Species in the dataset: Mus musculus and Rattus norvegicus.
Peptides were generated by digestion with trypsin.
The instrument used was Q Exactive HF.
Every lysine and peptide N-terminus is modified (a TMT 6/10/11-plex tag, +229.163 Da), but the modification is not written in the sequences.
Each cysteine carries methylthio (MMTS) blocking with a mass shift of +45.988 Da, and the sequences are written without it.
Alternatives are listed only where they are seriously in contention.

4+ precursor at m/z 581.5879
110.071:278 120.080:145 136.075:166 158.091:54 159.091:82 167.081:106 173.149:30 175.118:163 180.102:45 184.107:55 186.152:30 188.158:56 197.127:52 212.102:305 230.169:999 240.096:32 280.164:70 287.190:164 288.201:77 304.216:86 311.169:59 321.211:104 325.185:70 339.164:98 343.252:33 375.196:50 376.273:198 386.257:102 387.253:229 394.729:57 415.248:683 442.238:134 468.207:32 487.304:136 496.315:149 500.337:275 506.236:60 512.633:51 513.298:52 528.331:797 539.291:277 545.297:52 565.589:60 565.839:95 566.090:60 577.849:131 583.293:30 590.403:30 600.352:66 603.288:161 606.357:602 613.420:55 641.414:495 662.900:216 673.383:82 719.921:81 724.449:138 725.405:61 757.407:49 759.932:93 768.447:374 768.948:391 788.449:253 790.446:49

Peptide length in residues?
Number of residues: 15.

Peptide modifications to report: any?
Yes. Present: oxidation on M5.

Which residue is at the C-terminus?
Lysine, K.

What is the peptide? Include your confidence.
1. GQILM[Oxidation]PNIGYGSNKK - confident, 99%

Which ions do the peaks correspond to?
136.075,imm(Y)
184.107,internal-PN-CO
212.102,internal-PN
230.169,intact tag
287.190,b1
325.185,internal-PNI
376.273,y1
387.253,a2
415.248,b2
496.315,y5++
500.337,a3
512.633,y10+++
528.331,b3
565.589,precursor-CH4SO++++
565.839,precursor-CH4SO++++ 13C
566.090,precursor-CH4SO++++ 13C2
577.849,y6++
606.357,y7++
613.420,a4
641.414,b4
662.900,y8++
719.921,y9++
724.449,b5-CH4SO
759.932,y10-NH3++
768.447,y10++
768.948,y10++ 13C
788.449,b5

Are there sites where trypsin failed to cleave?
Missed after K14; count 1.